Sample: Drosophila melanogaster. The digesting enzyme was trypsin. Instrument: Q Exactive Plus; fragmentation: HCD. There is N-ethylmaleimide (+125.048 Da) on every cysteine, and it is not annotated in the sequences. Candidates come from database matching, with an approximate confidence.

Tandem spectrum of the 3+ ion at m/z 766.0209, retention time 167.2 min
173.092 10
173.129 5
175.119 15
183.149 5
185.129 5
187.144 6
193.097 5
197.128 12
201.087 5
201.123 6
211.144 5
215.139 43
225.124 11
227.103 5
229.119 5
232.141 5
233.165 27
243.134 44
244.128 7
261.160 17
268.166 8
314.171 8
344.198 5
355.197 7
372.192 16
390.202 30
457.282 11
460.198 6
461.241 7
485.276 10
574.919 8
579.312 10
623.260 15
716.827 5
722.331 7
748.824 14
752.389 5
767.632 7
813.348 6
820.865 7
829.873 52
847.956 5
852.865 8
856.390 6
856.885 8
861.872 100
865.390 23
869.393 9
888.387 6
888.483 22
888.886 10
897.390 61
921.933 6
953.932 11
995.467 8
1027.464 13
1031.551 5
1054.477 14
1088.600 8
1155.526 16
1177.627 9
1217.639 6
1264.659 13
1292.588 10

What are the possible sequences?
{"ELFIAPEGM[Oxidation]HTGQFVYCGR": "99%"}

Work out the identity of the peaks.
861.87  y14++
897.39  y15++
829.87  y14-CH4SO++
243.13  b2
215.14  a2
390.20  b3
233.17  int LF-CO
865.39  y15-CH4SO++
261.16  int LF
1155.53  y9
372.19  b3-H2O
623.26  y4
175.12  y1
1054.48  y8
748.82  y12++
1027.46  y17++
953.93  y16++
225.12  b2-H2O
888.89  y15-NH3++
1292.59  y10
485.28  b4-H2O
869.39  y6
852.87  y14-H2O++
995.47  y17-CH4SO++
722.33  y5
460.20  y3
888.39  y15-H2O++
921.93  y16-CH4SO++
813.35  y13++
716.83  y12-CH4SO++
227.10  int PE
185.13  int IA
232.14  y2

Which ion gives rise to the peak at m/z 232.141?
It is y2 at m/z 232.141: the last 2 residues (GR), charge 1+.

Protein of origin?
Large ribosomal subunit protein uL2 (RpL8, Q9V3G1), residues 74 to 92 (other genes whose proteins hold it: 1).

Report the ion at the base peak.
It is y14++ at m/z 861.872: the last 14 residues (PEGMHTGQFVYCGR), charge 2+.

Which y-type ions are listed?
y1, y2, y3, y4, y5, y6, y8, y9, y10, y12, y13, y14, y15, y16 and y17.